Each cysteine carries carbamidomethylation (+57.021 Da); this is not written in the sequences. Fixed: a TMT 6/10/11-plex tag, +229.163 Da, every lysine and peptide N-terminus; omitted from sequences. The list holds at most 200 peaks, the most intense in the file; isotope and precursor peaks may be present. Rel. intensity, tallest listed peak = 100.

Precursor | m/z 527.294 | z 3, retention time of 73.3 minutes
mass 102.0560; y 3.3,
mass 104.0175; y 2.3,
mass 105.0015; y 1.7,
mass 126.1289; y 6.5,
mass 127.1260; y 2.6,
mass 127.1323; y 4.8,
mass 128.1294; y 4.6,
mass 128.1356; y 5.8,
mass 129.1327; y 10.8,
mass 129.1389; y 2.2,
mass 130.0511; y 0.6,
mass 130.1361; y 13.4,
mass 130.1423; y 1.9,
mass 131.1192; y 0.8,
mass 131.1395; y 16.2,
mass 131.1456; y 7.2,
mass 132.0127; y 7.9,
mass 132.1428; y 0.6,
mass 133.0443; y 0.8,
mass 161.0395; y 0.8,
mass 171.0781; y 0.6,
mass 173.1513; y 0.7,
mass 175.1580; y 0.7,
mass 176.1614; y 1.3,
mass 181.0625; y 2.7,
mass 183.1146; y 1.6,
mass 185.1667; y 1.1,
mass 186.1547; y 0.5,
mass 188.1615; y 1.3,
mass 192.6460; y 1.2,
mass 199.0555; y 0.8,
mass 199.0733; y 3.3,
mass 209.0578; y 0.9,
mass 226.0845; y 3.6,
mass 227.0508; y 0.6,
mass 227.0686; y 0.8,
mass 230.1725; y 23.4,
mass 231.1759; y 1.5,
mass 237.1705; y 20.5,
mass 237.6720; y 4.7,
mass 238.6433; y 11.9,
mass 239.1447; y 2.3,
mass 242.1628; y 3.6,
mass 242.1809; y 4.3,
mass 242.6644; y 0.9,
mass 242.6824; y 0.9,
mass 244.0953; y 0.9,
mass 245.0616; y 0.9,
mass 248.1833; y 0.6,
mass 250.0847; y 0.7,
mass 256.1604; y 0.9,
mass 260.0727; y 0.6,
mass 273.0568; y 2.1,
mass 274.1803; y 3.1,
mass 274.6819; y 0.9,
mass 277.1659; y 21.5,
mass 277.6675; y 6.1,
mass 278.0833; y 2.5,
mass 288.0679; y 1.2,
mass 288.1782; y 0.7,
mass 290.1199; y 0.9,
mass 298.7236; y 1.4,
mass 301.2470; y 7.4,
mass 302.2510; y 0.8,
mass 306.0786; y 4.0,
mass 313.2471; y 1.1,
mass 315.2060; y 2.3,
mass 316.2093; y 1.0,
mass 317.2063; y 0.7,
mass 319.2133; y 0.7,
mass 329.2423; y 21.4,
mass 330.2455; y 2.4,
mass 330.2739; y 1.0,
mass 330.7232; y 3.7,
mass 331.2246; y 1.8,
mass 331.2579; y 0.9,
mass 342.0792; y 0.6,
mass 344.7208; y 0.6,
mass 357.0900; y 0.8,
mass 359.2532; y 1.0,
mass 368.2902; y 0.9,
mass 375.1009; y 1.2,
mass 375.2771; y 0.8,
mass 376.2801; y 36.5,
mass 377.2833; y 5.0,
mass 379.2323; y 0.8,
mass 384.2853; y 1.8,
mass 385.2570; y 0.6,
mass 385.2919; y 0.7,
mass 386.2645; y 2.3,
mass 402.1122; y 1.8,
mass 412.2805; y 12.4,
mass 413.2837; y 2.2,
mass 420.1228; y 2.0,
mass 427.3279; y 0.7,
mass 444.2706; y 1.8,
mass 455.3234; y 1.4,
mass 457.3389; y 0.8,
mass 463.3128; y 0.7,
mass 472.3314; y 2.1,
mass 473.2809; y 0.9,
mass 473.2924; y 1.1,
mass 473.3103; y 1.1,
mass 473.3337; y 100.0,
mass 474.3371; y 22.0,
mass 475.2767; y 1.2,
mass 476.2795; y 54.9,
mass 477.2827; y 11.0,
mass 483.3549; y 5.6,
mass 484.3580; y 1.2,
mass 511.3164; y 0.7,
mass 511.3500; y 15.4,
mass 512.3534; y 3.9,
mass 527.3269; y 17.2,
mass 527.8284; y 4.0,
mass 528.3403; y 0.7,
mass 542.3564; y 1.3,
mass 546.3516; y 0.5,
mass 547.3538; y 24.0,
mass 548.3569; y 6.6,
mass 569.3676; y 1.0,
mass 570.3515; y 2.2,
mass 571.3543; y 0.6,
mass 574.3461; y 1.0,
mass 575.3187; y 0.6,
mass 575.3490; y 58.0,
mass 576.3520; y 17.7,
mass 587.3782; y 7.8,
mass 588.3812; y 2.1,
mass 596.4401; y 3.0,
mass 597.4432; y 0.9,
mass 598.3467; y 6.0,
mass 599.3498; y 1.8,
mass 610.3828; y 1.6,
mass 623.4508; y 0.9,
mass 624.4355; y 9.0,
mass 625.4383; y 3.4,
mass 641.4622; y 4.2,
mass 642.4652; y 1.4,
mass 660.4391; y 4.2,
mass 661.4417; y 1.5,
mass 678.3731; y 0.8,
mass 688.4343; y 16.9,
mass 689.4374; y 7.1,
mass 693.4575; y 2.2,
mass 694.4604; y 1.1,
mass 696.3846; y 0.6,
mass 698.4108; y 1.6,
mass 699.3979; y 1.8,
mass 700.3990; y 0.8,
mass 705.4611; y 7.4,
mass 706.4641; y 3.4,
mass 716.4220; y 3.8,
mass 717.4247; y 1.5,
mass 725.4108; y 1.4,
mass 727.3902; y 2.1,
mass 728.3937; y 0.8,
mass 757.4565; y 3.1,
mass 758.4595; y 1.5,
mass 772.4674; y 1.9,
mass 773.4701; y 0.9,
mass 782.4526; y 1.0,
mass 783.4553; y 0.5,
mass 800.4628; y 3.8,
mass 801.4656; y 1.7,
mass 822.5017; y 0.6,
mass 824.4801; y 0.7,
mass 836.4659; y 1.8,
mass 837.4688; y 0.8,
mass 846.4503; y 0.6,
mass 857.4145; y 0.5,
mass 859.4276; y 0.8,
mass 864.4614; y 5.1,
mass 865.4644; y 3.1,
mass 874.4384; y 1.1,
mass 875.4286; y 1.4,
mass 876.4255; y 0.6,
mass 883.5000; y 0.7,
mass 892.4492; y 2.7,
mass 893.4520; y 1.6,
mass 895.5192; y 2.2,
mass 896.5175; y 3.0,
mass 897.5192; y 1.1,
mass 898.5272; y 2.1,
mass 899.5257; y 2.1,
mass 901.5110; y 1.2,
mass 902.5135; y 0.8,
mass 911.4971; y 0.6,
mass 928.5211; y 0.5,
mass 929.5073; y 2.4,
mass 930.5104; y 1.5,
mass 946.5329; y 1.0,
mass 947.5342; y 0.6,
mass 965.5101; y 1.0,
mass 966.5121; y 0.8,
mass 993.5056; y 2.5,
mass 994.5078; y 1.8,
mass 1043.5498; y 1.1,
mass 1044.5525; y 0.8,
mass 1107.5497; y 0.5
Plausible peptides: {"VM[Dioxidation]VICENPK": "90%"}
Mods: dioxidation on M2; Intensity explained: 42%; Measured neutral mass: 1578.860 Da
Ion assignments:
ion	m/z
y1	376.2801
y2	473.3337
y2²⁺	237.1705
y3	587.3782
y4	716.4220
b1	329.2423
b5	864.4614
b6	993.5056
b7	1107.5497
y1-NH3	359.2532
y2-H2O	455.3234
y3-H2O	569.3676
y3-NH3	570.3515
y4-H2O	698.4108
y4-NH3	699.3979
y5-NH3	859.4276
b5-H2O	846.4503
a1	301.2470
a5	836.4659
a6	965.5101
immonium E	102.0560
immonium C(cam)	133.0443
whole tag	230.1725
reporter	126.1289
reporter	127.1260
reporter	127.1323
reporter	128.1294
reporter	128.1356
reporter	129.1327
reporter	129.1389
reporter	130.1361
reporter	130.1423
reporter	131.1395
reporter	131.1456
reporter 13C	132.1428
whole tag 13C	231.1759
y2²⁺ 13C	237.6720
a1 13C	302.2510
b1 13C	330.2455
y1 13C	377.2833
y2 13C	474.3371
y3-NH3 13C	571.3543
y3 13C	588.3812
y4-NH3 13C	700.3990
y4 13C	717.4247
a5 13C	837.4688
b5 13C	865.4644
a6 13C	966.5121
b6 13C	994.5078

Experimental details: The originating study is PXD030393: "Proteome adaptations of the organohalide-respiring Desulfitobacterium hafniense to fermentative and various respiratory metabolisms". Taxonomy: Desulfitobacterium hafniense DCB-2. Sample details: strain: DCB-2; material: cells; extract: OFF-Gel peptide fraction; fraction: 07. Proteolysis was carried out with trypsin. Fragmentation: HCD; instrument: Orbitrap Fusion Lumos.